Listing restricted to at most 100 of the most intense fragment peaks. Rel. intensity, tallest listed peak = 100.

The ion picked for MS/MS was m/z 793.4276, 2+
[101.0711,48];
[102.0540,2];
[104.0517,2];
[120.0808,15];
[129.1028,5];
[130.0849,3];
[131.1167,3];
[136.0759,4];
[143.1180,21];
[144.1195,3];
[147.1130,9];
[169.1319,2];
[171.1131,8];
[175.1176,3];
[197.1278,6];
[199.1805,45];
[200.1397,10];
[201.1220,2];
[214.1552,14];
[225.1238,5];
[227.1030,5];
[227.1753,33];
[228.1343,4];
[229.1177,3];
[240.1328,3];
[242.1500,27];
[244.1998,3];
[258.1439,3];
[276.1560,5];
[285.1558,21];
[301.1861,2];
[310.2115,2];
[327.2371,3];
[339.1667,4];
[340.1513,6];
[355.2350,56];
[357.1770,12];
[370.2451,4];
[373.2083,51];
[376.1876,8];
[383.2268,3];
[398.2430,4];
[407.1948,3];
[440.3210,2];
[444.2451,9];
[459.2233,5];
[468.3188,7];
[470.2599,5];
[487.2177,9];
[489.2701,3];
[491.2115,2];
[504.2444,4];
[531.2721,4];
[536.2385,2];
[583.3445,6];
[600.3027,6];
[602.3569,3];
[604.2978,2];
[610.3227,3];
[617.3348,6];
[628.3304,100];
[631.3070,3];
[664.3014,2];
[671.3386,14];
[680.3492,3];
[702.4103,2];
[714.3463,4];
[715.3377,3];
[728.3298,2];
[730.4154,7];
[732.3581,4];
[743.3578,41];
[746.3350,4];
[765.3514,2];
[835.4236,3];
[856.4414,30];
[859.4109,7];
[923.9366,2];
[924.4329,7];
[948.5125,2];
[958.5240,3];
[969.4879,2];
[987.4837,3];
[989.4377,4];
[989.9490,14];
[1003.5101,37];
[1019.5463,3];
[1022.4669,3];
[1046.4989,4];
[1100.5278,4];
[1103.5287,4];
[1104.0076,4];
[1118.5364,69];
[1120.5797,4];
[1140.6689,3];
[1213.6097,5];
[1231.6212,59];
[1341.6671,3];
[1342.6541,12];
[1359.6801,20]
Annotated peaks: 147.11 y1+; 276.16 y2+; 373.21 y3+; 444.25 y4+; 531.27 y5+; 628.33 y6+; 743.36 y7+; 856.44 y8+; 1003.51 y9+; 1118.54 y10+; 1231.62 y11+; 1359.68 y12+; 680.35 y12++; 227.18 b2+; 355.24 b3+; 468.32 b4+; 583.34 b5+; 730.42 b6+; 958.52 b8+; 129.10 y1-H2O+; 130.08 y1-NH3+; 258.14 y2-H2O+; 610.32 y6-H2O+; 1100.53 y10-H2O+; 1213.61 y11-H2O+; 1341.67 y12-H2O+; 1342.65 y12-NH3+; 671.34 y12-H2O++; 199.18 a2+; 327.24 a3+; 440.32 a4+; 201.12 int LD-CO; 214.16 int LQ-CO; 227.10 int PE; 229.12 int LD; 242.15 int LQ; 357.18 int QLD; 376.19 int LDF; 470.26 int LQLD; 489.27 int LDFL; 491.21 int DFLD; 504.24 int QLDF; 101.07 immonium Q; 102.05 immonium E; 120.08 immonium F
Call: ILQLDFLDPSAPEK, probability 99%
Modified residues: none
Theoretical neutral mass: 1584.8399 Da
Precursor error: +0.5 ppm
Intensity explained: 76%
Cleavages seen: 12 of 13
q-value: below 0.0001
Residues the ladder does not order: none

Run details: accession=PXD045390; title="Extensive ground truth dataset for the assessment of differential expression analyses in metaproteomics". The sample was digested using trypsin. Spectra from Orbitrap Exploris 480, fragmentation method HCD.